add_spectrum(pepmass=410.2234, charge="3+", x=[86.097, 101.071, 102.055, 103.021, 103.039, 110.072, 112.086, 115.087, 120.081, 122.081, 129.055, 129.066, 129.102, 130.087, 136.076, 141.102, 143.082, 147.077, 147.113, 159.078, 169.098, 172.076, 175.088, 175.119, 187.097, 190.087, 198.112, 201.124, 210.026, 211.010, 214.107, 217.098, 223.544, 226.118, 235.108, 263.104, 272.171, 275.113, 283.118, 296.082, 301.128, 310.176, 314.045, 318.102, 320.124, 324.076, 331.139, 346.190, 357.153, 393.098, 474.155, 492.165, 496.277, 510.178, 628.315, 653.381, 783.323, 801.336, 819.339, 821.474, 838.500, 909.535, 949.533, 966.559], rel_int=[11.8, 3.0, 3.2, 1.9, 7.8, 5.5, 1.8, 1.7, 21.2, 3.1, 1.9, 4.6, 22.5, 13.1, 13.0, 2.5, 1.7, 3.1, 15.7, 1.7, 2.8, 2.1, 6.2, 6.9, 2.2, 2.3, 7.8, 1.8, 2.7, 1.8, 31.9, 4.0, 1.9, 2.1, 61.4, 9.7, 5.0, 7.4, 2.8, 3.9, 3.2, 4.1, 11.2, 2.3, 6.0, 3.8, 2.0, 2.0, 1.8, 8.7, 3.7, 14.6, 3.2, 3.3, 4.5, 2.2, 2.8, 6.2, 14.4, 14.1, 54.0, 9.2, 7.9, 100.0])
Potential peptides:
- DFGAPANKRPR (99%)
Molecular formula: C53H85N19O15; Calculated monoisotopic mass: 1227.6473 Da; Mass error: +0.9 ppm; Explained intensity: 53%; Cleavages seen: 5 of 10; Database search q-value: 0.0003; Species: Saccharomyces cerevisiae; Neutral mass: 1227.648 Da; Residues whose order the peaks leave open: D1-F2, P5-R9
Peak annotations: 966.559 y_9; 235.108 a_2; 838.500 y_7; 120.081 imm. F; 821.474 y_7-NH3; 263.104 b_2; 909.535 y_8; 949.533 y_9-NH3; 175.119 y_1; 320.124 b_3; 272.171 y_2; 129.066 int GA; 101.071 int GA-CO; 169.098 int AP; 141.102 int AP-CO; 653.381 y_5-NH3; 226.118 int GAP; 112.086 imm. R-NH3

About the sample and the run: Species in the dataset: Chlamydomonas reinhardtii and Saccharomyces cerevisiae. The sample: material: cell lysate; medium: full medium with 2% glucose; extract: GFP-Trap co-immunoprecipitation, on-bead tryptic digest. Protein cleavage by trypsin. MS used: Q Exactive HF. Charge deconvolution was applied to those fragments whose charge was readable.